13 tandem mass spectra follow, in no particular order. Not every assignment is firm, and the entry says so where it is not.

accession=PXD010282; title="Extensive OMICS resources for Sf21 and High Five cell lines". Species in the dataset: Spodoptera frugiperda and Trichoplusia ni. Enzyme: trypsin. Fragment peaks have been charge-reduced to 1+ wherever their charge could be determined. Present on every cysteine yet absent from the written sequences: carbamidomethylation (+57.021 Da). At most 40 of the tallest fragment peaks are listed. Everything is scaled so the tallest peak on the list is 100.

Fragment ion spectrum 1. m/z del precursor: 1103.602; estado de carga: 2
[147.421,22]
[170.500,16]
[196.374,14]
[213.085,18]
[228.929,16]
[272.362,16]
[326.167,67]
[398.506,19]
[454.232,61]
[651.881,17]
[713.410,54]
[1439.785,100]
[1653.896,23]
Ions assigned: 1439.785 [y14] | 326.167 [b3] | 454.232 [b4] | 213.085 [b2]
ID: DPIQVNVGSLDLAAVHTVTQK via the M+1 peak (confidence 60%); anything else (confidence 40%)

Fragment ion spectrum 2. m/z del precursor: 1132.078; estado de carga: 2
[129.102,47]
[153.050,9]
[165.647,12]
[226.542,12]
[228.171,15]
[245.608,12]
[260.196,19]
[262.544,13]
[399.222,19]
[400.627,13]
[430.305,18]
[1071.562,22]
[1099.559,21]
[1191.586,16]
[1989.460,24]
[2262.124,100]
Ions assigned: 129.102 [y1-H2O] | 1071.562 [y9] | 260.196 [y2] | 430.305 [y4] | 1191.586 [b10] | 228.171 [b2]
ID: VKIEEM[Oxidation]NTMVQQQQEAVIK via the M+1 peak (confidence 35%); VKIEEMNTM[Oxidation]VQQQQEAVIK via the M+1 peak (confidence 20%); anything else (confidence 45%)
Too few site-determining ions to place the modification firmly.

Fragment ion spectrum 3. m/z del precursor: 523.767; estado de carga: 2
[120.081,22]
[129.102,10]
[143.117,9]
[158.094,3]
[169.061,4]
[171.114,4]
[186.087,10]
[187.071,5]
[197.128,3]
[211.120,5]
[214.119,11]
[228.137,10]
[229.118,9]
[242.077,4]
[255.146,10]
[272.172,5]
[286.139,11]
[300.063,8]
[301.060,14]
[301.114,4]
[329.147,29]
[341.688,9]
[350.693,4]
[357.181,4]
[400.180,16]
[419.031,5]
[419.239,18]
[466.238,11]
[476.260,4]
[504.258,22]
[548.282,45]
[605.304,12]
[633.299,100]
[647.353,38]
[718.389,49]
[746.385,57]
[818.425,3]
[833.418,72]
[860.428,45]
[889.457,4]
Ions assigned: 833.418 [y7] | 718.389 [y6] | 548.282 [y4] | 647.353 [y5] | 329.147 [b3] | 120.081 [imm(F)] | 419.239 [y3] | 400.180 [b4] | 286.139 [internal DAV] | 214.119 [b2] | 255.146 [y2-NH3] | 143.117 [internal AV-CO] | 229.118 [internal ID] | 187.071 [internal DA] | 272.172 [y2] | 171.114 [internal AV] | 350.693 [y6-H2O^2+] | 158.094 [y1-NH3]
ID: [Carbamyl]-GIDAVEFPR (confidence 85%); anything else (confidence 15%)
Monoisotopic mass: 1045.5193 Da
Backbone bonds with an ion: 6 of 8

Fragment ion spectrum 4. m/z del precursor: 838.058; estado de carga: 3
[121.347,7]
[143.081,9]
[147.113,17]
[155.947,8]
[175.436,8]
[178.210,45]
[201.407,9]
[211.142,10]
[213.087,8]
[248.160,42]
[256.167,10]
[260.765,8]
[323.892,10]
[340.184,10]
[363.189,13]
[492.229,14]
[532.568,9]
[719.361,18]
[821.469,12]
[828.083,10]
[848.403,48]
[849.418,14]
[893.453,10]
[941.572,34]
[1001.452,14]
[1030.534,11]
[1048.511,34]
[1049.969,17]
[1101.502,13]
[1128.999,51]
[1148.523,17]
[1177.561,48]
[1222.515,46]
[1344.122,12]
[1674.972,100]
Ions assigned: 1128.999 [y20^2+] | 848.403 [y7] | 1177.561 [y10] | 1222.515 [b12] | 248.160 [y2] | 1048.511 [y9] | 719.361 [y6] | 1049.969 [y18^2+] | 147.113 [y1] | 492.229 [y4] | 363.189 [y3] | 256.167 [b3] | 143.081 [b2]
ID: AALGTDEQVEEGIESIENLEDTK and a sodium ion in place of a proton (+21.982 Da), position not fixed by the fragments (confidence 90%)
Protein: DNA replication licensing factor MCM2 (LOC113499445, A0A7E5W5G6)
Residues: 134-156

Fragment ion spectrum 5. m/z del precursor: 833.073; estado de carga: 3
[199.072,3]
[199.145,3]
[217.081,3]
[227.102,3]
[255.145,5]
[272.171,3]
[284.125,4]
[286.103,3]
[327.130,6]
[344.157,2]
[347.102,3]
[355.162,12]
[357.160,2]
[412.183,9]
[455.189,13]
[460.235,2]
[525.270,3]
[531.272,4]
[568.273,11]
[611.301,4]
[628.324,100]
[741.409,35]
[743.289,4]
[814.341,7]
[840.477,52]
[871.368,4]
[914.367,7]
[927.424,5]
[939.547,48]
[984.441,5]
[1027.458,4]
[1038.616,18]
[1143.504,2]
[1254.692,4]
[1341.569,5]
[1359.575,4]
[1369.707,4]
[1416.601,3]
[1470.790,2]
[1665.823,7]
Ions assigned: 628.324 [y6] | 840.477 [y8] | 939.547 [y9] | 741.409 [y7] | 1038.616 [y10] | 455.189 [b4] | 355.162 [internal PEQ] | 568.273 [b5] | 914.367 [b8] | 327.130 [b3] | 255.145 [y2-NH3] | 1254.692 [y12] | 531.272 [y5] | 1027.458 [b9] | 1369.707 [y13] | 611.301 [y6-NH3] | 199.145 [internal VV] | 217.081 [internal TD] | 199.072 [internal TD-H2O] | 347.102 [internal CDA] | 227.102 [internal PE] | 272.171 [y2] | 357.160 [internal PAGM] | 460.235 [y4]
ID: [Carbamyl]-GPEQLCDALTDSEVVVIPAGMPR (confidence 85%); anything else (confidence 15%)
Monoisotopic mass: 2496.1989 Da
Backbone bonds with an ion: 15 of 22
Protein: Malate dehydrogenase (LOC113495992, A0A7E5VRR1)
Residues: 87-109

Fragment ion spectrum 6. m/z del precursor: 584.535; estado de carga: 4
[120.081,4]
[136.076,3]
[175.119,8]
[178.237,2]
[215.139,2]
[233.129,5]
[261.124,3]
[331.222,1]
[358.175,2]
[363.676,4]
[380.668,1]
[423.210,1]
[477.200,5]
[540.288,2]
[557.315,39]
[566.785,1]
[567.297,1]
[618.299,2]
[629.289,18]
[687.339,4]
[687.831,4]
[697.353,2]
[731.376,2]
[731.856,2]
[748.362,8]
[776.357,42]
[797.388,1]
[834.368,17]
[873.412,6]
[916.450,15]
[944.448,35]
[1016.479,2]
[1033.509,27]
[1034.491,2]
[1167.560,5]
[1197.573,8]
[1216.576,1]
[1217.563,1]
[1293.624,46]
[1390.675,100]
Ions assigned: 1390.675 [y11] | 1293.624 [y10] | 776.357 [b6] | 557.315 [y4] | 944.448 [b8] | 1033.509 [y8] | 629.289 [b5] | 916.450 [a8] | 748.362 [a6] | 175.119 [y1] | 873.412 [b7] | 233.129 [internal PY-CO] | 1167.560 [precursor^2+] | 477.200 [internal PYTD] | 120.081 [imm(F)] | 136.076 [imm(Y)] | 261.124 [internal PY] | 358.175 [internal PPY] | 540.288 [y4-NH3] | 1016.479 [y8-NH3] | 215.139 [a2] | 331.222 [y2]
ID: IERDDFPAPPYPYTDPERR via the M+1 peak (confidence 99%)
Monoisotopic mass: 2333.1077 Da
Backbone bonds with an ion: 9 of 18

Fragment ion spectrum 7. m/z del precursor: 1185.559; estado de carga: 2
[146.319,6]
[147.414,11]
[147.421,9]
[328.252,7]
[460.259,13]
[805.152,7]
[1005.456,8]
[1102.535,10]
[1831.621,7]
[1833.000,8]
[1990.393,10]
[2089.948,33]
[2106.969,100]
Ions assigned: 2106.969 [y18] | 2089.948 [y18-NH3] | 460.259 [y4] | 1102.535 [y9] | 1005.456 [b9]
ID: YVPPFTNDAFDELERDGVER via the M+1 peak (confidence 60%); anything else (confidence 40%)

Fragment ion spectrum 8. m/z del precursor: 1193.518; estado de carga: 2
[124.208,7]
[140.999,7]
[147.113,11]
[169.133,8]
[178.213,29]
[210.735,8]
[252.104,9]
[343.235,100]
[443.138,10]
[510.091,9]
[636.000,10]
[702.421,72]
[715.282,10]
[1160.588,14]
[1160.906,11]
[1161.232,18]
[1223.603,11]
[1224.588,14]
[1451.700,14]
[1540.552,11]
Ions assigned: 343.235 [y3] | 702.421 [y6] | 1451.700 [y12] | 147.113 [y1] | 1223.603 [y10] | 443.138 [b4-NH3]
ID: EENSESEEDIDNYEPYVPVK via the M+1 peak (confidence 90%)
Monoisotopic mass: 2384.0180 Da
Backbone bonds with an ion: 5 of 19
Protein: RNA helicase (LOC113508964, A0A7E5X5F7)
Residues: 19-38

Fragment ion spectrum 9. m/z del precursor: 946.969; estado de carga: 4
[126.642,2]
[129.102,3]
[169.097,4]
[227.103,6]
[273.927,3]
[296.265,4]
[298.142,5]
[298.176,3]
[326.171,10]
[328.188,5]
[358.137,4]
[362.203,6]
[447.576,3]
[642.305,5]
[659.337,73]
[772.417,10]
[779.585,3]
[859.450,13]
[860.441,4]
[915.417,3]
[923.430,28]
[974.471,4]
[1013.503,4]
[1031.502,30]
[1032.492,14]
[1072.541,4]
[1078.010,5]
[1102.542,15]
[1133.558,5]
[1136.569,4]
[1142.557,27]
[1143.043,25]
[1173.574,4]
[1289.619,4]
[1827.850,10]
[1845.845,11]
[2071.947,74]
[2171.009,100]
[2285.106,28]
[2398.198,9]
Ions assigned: 2171.009 [b19] | 2071.947 [b18] | 659.337 [y6] | 1031.502 [y10] | 923.430 [b16^2+] | 1142.557 [b20^2+] | 1102.542 [y11] | 859.450 [y8] | 1845.845 [b16] | 326.171 [internal VPE] | 772.417 [y7] | 1827.850 [b16-H2O] | 362.203 [y3] | 227.103 [internal PE] | 642.305 [y6-NH3] | 328.188 [internal EVV] | 1133.558 [b20-H2O^2+] | 298.142 [internal PAE] | 974.471 [y9] | 1013.503 [y10-H2O] | 358.137 [b3] | 1173.574 [y12] | 169.097 [internal PA] | 298.176 [internal SLP] | 129.102 [y1-H2O]
ID: ENNIEM[Oxidation]DSKKPESEVVPEVIIVDAAGDSLPAETNK via the M+1 peak (confidence 85%); anything else (confidence 15%)
Monoisotopic mass: 3782.8408 Da
Backbone bonds with an ion: 13 of 34
Protein: Uncharacterized protein LOC113493835 (LOC113493835, A0A7E5VHI4)
Residues: 6-40

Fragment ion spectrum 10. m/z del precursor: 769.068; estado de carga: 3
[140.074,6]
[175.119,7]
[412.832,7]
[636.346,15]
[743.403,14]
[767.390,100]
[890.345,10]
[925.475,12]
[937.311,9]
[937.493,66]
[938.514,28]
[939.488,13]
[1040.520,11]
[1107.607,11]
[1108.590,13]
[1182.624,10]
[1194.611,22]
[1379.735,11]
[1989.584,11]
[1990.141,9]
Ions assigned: 767.390 [y6] | 937.493 [y8] | 636.346 [y5] | 925.475 [b9] | 1107.607 [y10] | 175.119 [y1]
ID: KAAEQNSPVGQSGLGIMYLQGR via the M+1 peak (confidence 90%)
Monoisotopic mass: 2303.1692 Da
Backbone bonds with an ion: 6 of 21
Protein: Protein sel-1 homolog 1 isoform X1 (LOC113504919, A0A7E5WR41)
Residues: 413-434

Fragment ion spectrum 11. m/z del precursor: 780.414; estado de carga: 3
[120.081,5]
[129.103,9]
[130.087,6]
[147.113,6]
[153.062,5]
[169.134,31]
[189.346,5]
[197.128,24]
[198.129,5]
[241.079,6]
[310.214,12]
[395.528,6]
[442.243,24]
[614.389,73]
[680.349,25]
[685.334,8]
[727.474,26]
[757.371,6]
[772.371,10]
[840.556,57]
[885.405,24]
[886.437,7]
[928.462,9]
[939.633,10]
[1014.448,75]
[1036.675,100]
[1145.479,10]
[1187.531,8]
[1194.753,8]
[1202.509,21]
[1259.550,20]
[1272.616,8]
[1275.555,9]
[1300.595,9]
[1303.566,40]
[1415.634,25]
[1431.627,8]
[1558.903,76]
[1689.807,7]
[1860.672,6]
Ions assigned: 1036.675 [y10] | 1014.448 [b9] | 614.389 [y6] | 840.556 [y8] | 1303.566 [b12] | 169.134 [internal PV-CO] | 727.474 [y7] | 197.128 [internal PV] | 442.243 [b4] | 885.405 [b8] | 1202.509 [b11] | 310.214 [internal PVI] | 1145.479 [b10] | 939.633 [y9] | 129.103 [y1-H2O] | 685.334 [b6] | 1194.753 [y12] | 147.113 [y1] | 130.087 [y1-NH3]
ID: LRGN[Deamidated]QDAEEMGTPVILPTGVLK (confidence 95%)
Monoisotopic mass: 2338.2202 Da
Backbone bonds with an ion: 12 of 21
Protein: Nuclear pore complex protein Nup153 (LOC113506133, A0A7E5WVF1)
Residues: 378-399

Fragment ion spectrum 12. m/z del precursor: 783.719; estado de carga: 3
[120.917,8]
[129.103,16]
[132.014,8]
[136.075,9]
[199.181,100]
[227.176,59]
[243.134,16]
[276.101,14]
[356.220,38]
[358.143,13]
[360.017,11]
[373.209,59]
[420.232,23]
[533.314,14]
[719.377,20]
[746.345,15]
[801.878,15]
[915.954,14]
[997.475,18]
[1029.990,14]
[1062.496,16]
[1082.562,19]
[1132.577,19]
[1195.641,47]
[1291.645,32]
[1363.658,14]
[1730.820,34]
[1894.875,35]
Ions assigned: 199.181 [a2] | 227.176 [b2] | 356.220 [b3] | 1894.875 [y16] | 1730.820 [y15-NH3] | 1291.645 [y11] | 420.232 [y3] | 719.377 [y6] | 997.475 [y17^2+] | 129.103 [y1-H2O] | 243.134 [internal LE] | 801.878 [y14-NH3^2+] | 276.101 [internal M[Oxidation]Q] | 533.314 [y4]
ID: ILEVM[Oxidation]QQEAN[Deamidated]NTNKGEICLK (confidence 35%); ILEVM[Oxidation]QQEANN[Deamidated]TNKGEICLK (confidence 25%); ILEVM[Oxidation]QQEANNTN[Deamidated]KGEICLK (confidence 25%)
Too few site-determining ions to place the modification firmly.
Protein: Insulin-like growth factor 2 mRNA-binding protein 1 isoform X1 (LOC113494044, A0A7E5VI30)
Residues: 203-222

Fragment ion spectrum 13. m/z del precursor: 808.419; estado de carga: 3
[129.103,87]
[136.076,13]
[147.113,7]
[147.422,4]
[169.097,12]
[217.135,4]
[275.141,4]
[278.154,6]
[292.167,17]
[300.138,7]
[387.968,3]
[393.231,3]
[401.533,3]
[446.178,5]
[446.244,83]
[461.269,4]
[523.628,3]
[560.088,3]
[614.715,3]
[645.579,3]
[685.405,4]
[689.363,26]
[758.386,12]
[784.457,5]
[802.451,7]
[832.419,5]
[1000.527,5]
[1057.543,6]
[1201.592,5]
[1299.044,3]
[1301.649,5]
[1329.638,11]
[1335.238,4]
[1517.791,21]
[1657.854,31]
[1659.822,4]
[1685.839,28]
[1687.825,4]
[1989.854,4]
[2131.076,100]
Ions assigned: 2131.076 [y19] | 129.103 [y1-H2O] | 446.244 [y4] | 689.363 [y7] | 292.167 [b2] | 136.076 [imm(Y)] | 758.386 [internal PFLRED] | 169.097 [internal PA] | 802.451 [y8] | 147.113 [y1] | 300.138 [internal PAM] | 278.154 [y2] | 1057.543 [y19-NH3^2+] | 275.141 [b2-NH3]
ID: YKPFLREDIESNQLGSVPAMK via the M+1 peak (confidence 90%)
Monoisotopic mass: 2421.2362 Da
Backbone bonds with an ion: 6 of 20
Protein: Lariat debranching enzyme isoform X1 (LOC113501358, A0A7E5WC40)
Residues: 192-212